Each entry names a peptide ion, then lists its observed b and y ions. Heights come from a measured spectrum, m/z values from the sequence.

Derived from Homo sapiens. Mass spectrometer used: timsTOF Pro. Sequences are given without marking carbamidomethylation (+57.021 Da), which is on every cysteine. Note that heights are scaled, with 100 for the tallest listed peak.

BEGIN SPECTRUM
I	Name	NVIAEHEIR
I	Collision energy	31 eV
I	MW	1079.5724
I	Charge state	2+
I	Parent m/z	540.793
mass,int,Annotation
214.119,17,b2
288.203,33,y2
327.203,13,b3
398.240,17,b4
417.246,52,y3
527.282,14,b5
554.305,42,y4
683.347,22,y5
754.384,100,y6
867.468,50,y7
906.468,3,b8
END SPECTRUM

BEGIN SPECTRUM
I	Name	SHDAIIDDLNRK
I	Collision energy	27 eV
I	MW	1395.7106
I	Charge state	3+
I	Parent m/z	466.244
mass,int,Annotation
323.188,69,y5^2
411.162,100,b4
417.257,13,y3
524.246,81,b5
530.341,52,y4
645.368,62,y5
760.395,39,y6
END SPECTRUM

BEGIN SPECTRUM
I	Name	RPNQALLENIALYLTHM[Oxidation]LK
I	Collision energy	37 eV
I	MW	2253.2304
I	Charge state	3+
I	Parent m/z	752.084
mass,int,Annotation
284.154,31,b5^2
340.696,22,b6^2
397.238,33,b7^2
407.232,26,y3
461.247,15,y7^2
461.759,22,b8^2
496.263,14,b4
517.789,28,y8^2
518.780,48,b9^2
544.291,45,y4
553.307,23,y9^2
567.300,36,b5
575.322,55,b10^2
609.849,18,y10^2
610.841,23,b11^2
645.339,29,y5
666.871,15,y11^2
667.383,13,b12^2
680.384,100,b6
731.392,4,y12^2
758.423,64,y6
793.468,23,b7
921.486,15,y7
922.510,18,b8
924.510,22,b16^2
944.024,7,y16^2
998.028,17,b17^2
1001.046,16,y17^2
1034.570,22,y8
1036.553,33,b9
1049.572,8,y18^2
1054.570,5,b18^2
1105.607,24,y9
1149.637,8,b10
1218.692,4,y10
1220.675,23,b11
1333.759,3,b12
END SPECTRUM

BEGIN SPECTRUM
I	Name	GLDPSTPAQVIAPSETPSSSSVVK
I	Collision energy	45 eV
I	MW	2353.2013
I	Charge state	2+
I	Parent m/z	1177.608
mass,int,Annotation
286.140,54,b3
383.193,34,b4
432.282,61,y4
470.225,26,b5
519.314,31,y5
571.272,100,b6
790.430,57,y8
867.421,26,b9
891.478,74,y9
966.489,24,b10
1079.573,48,b11
1150.610,31,b12
1204.606,54,y12
1275.643,74,y13
1388.727,10,y14
END SPECTRUM

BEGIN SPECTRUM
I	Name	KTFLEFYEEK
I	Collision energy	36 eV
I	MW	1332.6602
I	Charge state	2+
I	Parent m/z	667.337
mass,int,Annotation
276.155,78,y2
405.198,48,y3
490.302,31,b4
568.261,33,y4
619.345,59,b5
715.330,100,y5
766.413,11,b6
844.372,51,y6
929.477,39,b7
957.456,10,y7
1058.519,33,b8
1104.525,58,y8
1187.562,60,b9
1205.573,10,y9
END SPECTRUM

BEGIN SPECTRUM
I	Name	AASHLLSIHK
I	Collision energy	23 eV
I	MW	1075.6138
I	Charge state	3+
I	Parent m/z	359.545
mass,int,Annotation
284.172,76,y2
367.172,27,b4
397.256,31,y3
424.261,99,y7^2
467.777,7,y8^2
480.257,21,b5
484.288,100,y4
503.296,48,y9^2
597.372,68,y5
680.373,32,b7
710.456,59,y6
847.515,33,y7
END SPECTRUM

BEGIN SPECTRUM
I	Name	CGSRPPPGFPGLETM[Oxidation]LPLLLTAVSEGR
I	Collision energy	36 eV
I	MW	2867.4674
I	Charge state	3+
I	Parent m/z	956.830
mass,int,Annotation
232.140,28,y2
361.183,19,y3
448.215,41,y4
461.193,6,b4
473.272,32,y9^2
478.724,36,b9^2
547.283,60,y5
555.761,35,b11^2
558.245,23,b5
578.340,57,y11^2
612.303,28,b12^2
618.321,52,y6
634.882,22,y12^2
655.298,27,b6
676.824,58,b13^2
708.400,23,y13^2
719.368,41,y7
727.348,54,b14^2
752.351,5,b7
758.924,26,y14^2
800.866,77,b15^2
809.372,23,b8
823.445,25,y15^2
832.452,47,y8
857.408,100,b16^2
879.987,26,y16^2
905.934,37,b17^2
945.536,5,y9
956.441,49,b9
957.024,28,y18^2
962.476,19,b18^2
1019.018,54,b19^2
1030.558,6,y19^2
1058.620,31,y10
1075.560,33,b20^2
1110.515,22,b11
1126.084,29,b21^2
1155.673,41,y11
1161.603,13,b22^2
1204.648,22,y23^2
1211.137,17,b23^2
1223.599,20,b12
1254.653,14,b24^2
1268.757,30,y12
1352.642,12,b13
1415.793,30,y13
1516.840,17,y14
END SPECTRUM

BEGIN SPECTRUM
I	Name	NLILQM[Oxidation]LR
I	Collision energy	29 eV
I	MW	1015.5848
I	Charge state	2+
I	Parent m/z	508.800
mass,int,Annotation
228.134,41,b2
288.203,31,y2
341.218,39,b3
454.302,38,b4
563.297,71,y4
676.381,100,y5
729.396,24,b6
789.465,77,y6
END SPECTRUM

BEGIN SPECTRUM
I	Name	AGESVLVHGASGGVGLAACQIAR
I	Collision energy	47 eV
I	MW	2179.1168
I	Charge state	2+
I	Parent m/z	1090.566
mass,int,Annotation
258.108,33,b3
345.140,52,b4
444.209,35,b5
487.299,69,y4
557.293,52,b6
647.329,54,y5
656.361,47,b7
718.366,44,y6
789.404,100,y7
793.420,53,b8
850.442,81,b9
921.479,50,b10
959.509,46,y9
1008.511,10,b11
1065.532,30,b12
1115.599,31,y11
1122.554,12,b13
1172.620,45,y12
1221.622,44,b14
1259.652,33,y13
1387.711,40,y15
1524.770,40,y16
END SPECTRUM

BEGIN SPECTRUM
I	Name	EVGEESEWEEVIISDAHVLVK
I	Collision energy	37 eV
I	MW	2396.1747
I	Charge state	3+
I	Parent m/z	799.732
mass,int,Annotation
229.118,36,b2
246.181,100,y2
286.140,50,b3
333.719,53,y6^2
359.265,54,y3
415.182,27,b4
434.748,63,y8^2
458.334,58,y4
491.290,61,y9^2
544.225,25,b5
547.832,52,y10^2
595.393,46,y5
631.257,84,b6
661.888,66,y12^2
666.430,48,y6
726.409,74,y13^2
760.300,46,b7
781.457,12,y7
819.448,58,y14^2
868.489,79,y8
883.970,63,y15^2
927.486,51,y16^2
946.379,63,b8
970.431,9,b17^2
981.573,40,y9
992.007,46,y17^2
1056.528,49,y18^2
1075.422,48,b9
1076.508,50,b19^2
1085.039,85,y19^2
1094.657,57,y10
1193.725,34,y11
1204.464,10,b10
1322.768,21,y12
END SPECTRUM